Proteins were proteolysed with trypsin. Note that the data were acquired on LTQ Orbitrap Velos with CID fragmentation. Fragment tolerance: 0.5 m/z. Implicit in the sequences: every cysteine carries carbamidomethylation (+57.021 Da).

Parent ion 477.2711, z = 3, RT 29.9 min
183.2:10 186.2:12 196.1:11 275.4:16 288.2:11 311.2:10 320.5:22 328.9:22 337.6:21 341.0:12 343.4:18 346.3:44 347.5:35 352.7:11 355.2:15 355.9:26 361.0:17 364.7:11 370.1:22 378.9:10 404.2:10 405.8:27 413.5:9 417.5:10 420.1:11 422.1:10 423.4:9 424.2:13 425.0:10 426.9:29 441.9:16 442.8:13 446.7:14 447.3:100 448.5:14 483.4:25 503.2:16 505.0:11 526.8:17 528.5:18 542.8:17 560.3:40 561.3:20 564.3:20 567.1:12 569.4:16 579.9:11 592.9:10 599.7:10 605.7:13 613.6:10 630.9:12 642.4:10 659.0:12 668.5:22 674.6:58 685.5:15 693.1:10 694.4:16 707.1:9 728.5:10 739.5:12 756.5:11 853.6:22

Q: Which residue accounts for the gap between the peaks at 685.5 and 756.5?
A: Here the gap is 71.0, a match for alanine (A) with its residue mass of 71.0.

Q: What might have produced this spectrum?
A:
* QIKSEVANLTAAGK (confidence 99%)

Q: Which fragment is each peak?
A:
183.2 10 ?
186.2 12 ?
196.1 11 ?
275.4 16 y3
288.2 11 ?
311.2 10 ?
320.5 22 ?
328.9 22 ?
337.6 21 ?
341.0 12 ?
343.4 18 b6++
346.3 44 y4
347.5 35 ?
352.7 11 ?
355.2 15 ?
355.9 26 ?
361.0 17 ?
364.7 11 ?
370.1 22 ?
378.9 10 b7++
404.2 10 ?
405.8 27 ?
413.5 9 ?
417.5 10 ?
420.1 11 ?
422.1 10 ?
423.4 9 ?
424.2 13 ?
425.0 10 ?
426.9 29 ?
441.9 16 ?
442.8 13 ?
446.7 14 ?
447.3 100 y5
448.5 14 y5 isotope
483.4 25 ?
503.2 16 ?
505.0 11 ?
526.8 17 ?
528.5 18 ?
542.8 17 b10++
560.3 40 y6
561.3 20 ?
564.3 20 ?
567.1 12 ?
569.4 16 b5-NH3 or b11-H2O++
579.9 11 ?
592.9 10 ?
599.7 10 ?
605.7 13 ?
613.6 10 ?
630.9 12 ?
642.4 10 b13++ or y13-H2O++
659.0 12 ?
668.5 22 b6-NH3
674.6 58 y7
685.5 15 b6
693.1 10 ?
694.4 16 ?
707.1 9 ?
728.5 10 ?
739.5 12 ?
756.5 11 b7
853.6 22 ?

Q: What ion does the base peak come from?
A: The signal at m/z 447.3 corresponds to y5, namely the last 5 residues (TAAGK), charge 1+.

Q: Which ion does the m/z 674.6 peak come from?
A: Assignment for m/z 674.6: y7, i.e. the last 7 residues (NLTAAGK), charge 1+.

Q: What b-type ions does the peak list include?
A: b6, b7 and b10.